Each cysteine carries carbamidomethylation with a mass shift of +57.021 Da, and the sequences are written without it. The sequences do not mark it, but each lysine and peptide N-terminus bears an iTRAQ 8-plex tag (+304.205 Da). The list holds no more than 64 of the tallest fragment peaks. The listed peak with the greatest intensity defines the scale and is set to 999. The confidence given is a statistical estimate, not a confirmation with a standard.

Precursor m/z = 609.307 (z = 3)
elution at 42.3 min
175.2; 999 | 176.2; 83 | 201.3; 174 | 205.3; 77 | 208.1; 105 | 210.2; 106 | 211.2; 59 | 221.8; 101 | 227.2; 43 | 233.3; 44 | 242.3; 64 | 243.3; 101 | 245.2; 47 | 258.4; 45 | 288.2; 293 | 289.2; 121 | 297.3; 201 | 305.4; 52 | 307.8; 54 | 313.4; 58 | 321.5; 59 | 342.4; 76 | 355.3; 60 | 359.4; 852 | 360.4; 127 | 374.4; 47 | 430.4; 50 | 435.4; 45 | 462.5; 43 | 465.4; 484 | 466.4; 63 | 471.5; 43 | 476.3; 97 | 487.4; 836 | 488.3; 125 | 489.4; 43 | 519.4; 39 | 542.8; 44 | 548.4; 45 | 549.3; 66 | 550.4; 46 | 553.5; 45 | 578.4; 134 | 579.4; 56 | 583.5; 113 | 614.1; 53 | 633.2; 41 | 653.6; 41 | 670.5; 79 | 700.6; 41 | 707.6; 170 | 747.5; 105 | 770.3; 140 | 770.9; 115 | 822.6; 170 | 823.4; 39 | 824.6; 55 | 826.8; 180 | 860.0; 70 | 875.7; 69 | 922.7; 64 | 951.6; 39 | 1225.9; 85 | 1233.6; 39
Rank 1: CLEDEQM(ox)LQAIR
P(correct): 99%
Alternative assignments: -
Modified residues: oxidation on M7; Elemental formula: C68[13C]7H128N21[15N]O26S2; Explained intensity: 65%; Cleavages seen: 11 of 11; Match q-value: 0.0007; Source protein: Myotubularin related protein 7 (Mtmr7, A0A8I6GGY0)
Peaks accounted for: 175.2 y1; 359.4 y3; 487.4 y4; 465.4 b1; 288.2 y2; 826.8 b11(2+); 707.6 b3; 822.6 b4; 770.3 b10(2+); 578.4 b2; 360.4 y3 isotope; 488.3 y4 isotope; 583.5 y5-17; 747.5 y6; 476.3 b5(2+); 670.5 b8(2+); 875.7 y7; 466.4 b1 isotope; 579.4 b2 isotope; 614.1 b7(2+); 374.4 y6(2+); 951.6 b5; 823.4 b4 isotope

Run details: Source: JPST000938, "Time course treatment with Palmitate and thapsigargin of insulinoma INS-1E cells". Organism of origin: Rattus rattus. Sample conditions: material: INS-1E insulinoma cells; strain: INS-1E. The protease here was trypsin. These are CID spectra acquired on LTQ Orbitrap Velos. Fragments were measured at unit resolution, so match them within 0.5 m/z.